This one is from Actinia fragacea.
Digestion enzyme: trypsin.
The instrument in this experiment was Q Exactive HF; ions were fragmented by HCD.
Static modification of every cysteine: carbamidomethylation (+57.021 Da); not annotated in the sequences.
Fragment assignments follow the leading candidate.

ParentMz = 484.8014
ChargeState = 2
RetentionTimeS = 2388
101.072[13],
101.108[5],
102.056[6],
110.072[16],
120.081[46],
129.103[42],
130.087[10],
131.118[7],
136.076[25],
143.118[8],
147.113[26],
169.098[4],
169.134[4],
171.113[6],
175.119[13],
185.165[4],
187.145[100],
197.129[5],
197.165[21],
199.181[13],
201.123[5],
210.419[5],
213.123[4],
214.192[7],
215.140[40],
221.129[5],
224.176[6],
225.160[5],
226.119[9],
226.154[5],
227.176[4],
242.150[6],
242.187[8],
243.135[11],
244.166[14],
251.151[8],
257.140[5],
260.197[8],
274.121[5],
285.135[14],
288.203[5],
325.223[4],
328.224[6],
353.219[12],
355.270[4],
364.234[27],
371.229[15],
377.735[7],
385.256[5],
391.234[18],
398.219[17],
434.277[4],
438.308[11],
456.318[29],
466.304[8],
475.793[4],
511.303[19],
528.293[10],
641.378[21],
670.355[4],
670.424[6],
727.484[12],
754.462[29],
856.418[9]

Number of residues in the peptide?
Peptide length = 8 residues.

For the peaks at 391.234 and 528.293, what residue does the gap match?
The distance between the peaks is 137.059, which fits the residue mass of histidine (H), 137.059.

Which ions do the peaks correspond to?
y1 at 147.11; y2 at 244.17; y3 at 391.23; y4 at 528.29; y5 at 641.38; y6 at 754.46; y6²⁺ at 377.74; y7²⁺ at 434.28; b2 at 215.14; b3 at 328.22; y1-H2O at 129.10; y1-NH3 at 130.09; y2-H2O at 226.15; b2-H2O at 197.13; a2 at 187.15; prec-H2O²⁺ at 475.79; internal LI-CO at 199.18; internal LI at 227.18; internal LH at 251.15; internal HF-CO at 257.14; internal HF at 285.14; internal ILH at 364.23; internal LHF at 398.22; internal ILHF at 511.30; immonium K at 101.11; immonium H at 110.07; immonium F at 120.08

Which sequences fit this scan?
TLILHFPK
How sure: almost certain
Could also be: nothing close